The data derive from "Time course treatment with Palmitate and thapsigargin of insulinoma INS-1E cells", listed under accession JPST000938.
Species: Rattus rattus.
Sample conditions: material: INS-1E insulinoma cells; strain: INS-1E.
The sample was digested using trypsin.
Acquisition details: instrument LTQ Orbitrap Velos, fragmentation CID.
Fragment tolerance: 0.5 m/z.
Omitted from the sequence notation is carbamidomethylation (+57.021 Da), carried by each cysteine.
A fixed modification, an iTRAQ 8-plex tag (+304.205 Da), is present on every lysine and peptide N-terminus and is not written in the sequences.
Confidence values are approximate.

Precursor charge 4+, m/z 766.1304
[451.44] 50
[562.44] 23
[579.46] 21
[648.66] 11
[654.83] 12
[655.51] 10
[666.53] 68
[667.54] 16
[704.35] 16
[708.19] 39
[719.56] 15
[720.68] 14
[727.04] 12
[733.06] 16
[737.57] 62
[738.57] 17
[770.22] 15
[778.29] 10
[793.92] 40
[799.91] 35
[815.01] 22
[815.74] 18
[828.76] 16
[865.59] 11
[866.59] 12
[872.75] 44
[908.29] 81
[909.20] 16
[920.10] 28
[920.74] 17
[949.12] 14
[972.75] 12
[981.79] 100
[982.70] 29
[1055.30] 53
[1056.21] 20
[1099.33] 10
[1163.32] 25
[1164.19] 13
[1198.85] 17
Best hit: ILQDFVEHQVDDAM(ox)M(ox)SEASQK (99%)
Mass error: -2.2 ppm
Explained intensity: 64%
Bonds covered: 11 of 20
Source protein: Asparagine synthetase [glutamine-hydrolyzing] (Asns, P49088)
Precursor neutral mass: 3060.492 Da
Residues the ladder does not order: I1-Q9, V10-D11
Matched peaks: {"451.44": "y(1)", "562.44": "y(2)-NH3", "579.46": "y(2)", "666.53": "y(3)", "667.54": "y(3) M+1", "708.19": "b(9)²⁺", "719.56": "y(4)-H2O", "737.57": "y(4)", "738.57": "y(4) M+1", "815.01": "b(11)²⁺", "866.59": "y(5)", "872.75": "b(12)²⁺", "908.29": "b(13)²⁺", "972.75": "b(14)-H2O²⁺", "981.79": "b(14)²⁺", "1055.30": "b(15)²⁺", "1163.32": "b(17)²⁺", "1198.85": "b(18)²⁺"}